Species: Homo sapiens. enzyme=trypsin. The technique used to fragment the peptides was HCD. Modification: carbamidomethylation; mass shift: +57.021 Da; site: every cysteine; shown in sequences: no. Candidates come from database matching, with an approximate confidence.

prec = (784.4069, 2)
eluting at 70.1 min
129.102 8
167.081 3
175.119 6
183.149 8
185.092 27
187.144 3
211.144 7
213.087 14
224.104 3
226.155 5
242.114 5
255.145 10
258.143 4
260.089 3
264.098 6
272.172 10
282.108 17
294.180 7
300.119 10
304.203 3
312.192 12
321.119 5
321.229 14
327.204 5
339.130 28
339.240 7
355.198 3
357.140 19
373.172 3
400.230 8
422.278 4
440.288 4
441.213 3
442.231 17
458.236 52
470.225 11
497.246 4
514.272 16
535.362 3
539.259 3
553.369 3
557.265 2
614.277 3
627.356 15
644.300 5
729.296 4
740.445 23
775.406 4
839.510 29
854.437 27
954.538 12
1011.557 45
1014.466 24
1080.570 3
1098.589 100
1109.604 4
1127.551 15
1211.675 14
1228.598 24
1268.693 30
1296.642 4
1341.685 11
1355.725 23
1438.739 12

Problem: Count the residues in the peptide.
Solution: 16 residues.

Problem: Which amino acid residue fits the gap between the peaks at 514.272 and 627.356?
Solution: Gap of 113.084 observed, consistent with residue mass 113.084 for leucine or isoleucine (L/I).

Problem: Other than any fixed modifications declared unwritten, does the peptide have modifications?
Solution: The answer is no.

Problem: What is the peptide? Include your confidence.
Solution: DPSGLSGDVLINGAPR, 99%

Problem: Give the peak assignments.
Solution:
  175.12 y1
  272.17 y2
  400.23 y4
  514.27 y5
  627.36 y6
  740.45 y7
  839.51 y8
  954.54 y9
  1011.56 y10
  1098.59 y11
  1211.68 y12
  1268.69 y13
  1355.73 y14
  213.09 b2
  300.12 b3
  357.14 b4
  470.23 b5
  614.28 b7
  1296.64 b14
  255.15 y2-NH3
  497.25 y5-NH3
  1080.57 y11-H2O
  282.11 b3-H2O
  339.13 b4-H2O
  185.09 a2
  442.23 a5
  775.41 parent-H2O(2+)
  224.10 int PSG-H2O
  242.11 int PSG
  258.14 int SGL
  260.09 int SGD
  355.20 int PSGL
  373.17 int LSGD
  440.29 int VLIN

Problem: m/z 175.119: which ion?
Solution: m/z 175.119, ion y1, the last residue (R), charge 1+.